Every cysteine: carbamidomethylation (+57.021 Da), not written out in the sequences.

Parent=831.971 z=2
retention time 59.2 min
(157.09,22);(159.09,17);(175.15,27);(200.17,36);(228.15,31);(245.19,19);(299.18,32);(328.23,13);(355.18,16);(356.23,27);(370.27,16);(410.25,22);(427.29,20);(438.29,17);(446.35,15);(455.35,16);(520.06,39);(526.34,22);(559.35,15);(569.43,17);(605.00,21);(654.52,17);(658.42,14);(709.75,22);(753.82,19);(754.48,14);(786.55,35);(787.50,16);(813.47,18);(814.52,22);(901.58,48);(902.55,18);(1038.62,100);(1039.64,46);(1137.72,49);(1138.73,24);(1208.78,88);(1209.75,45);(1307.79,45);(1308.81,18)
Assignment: GVAQVAVHDQVLSALR
ID confidence: 0.99
Molecular formula: C72H123N23O22 | Calculated monoisotopic mass: 1661.9213 Da | Intensity explained: 82% | Bond coverage: 12 of 15 | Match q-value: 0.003 | Observed mass: 1661.927 Da | Peptide ends: one end was not made by the enzyme
Peak identities:
- 175.15: y1 +R
- 446.35: y4 +SAL
- 559.35: y5 +L
- 658.42: y6 +V
- 786.55: y7 +Q
- 901.58: y8 +D
- 1038.62: y9 +H
- 520.06: y9²⁺
- 1137.72: y10 +V
- 569.43: y10²⁺
- 1208.78: y11 +A
- 605.00: y11²⁺
- 1307.79: y12 +V
- 654.52: y12²⁺
- 753.82: y14²⁺ +AQ
- 157.09: b2 +GV
- 228.15: b3 +A
- 356.23: b4 +Q
- 455.35: b5 +V
- 526.34: b6 +A
- 438.29: b5-NH3
- 200.17: a3
- 328.23: a4
- 427.29: a5
- 787.50: y7 iso1
- 902.55: y8 iso1
- 1039.64: y9 iso1
- 1138.73: y10 iso1
- 1209.75: y11 iso1
- 1308.81: y12 iso1

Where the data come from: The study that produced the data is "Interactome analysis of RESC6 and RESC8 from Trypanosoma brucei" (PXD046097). The analysed material came from Trypanosoma brucei. Biotin labelling (100 µM, 20 min), mitochondrial isolation, streptavidin bead pulldown, SDS-aided on-bead precipitation and trypsin digestion; nano-LC on a 65 cm CSH C18 column, Orbitrap Fusion Lumos, DDA with HCD and ion trap MS2. Sample details: strain: procyclic form 29-13; material: mitochondrial extract; extract: streptavidin pulldown of biotinylated proteins; genotype: RESC8-TurboID, RESC14 RNAi. Proteins were subjected to digestion with trypsin. Precursors were fragmented using HCD; instrument: Orbitrap Fusion Lumos. Low-resolution MS/MS; allow 0.5 m/z on fragment masses.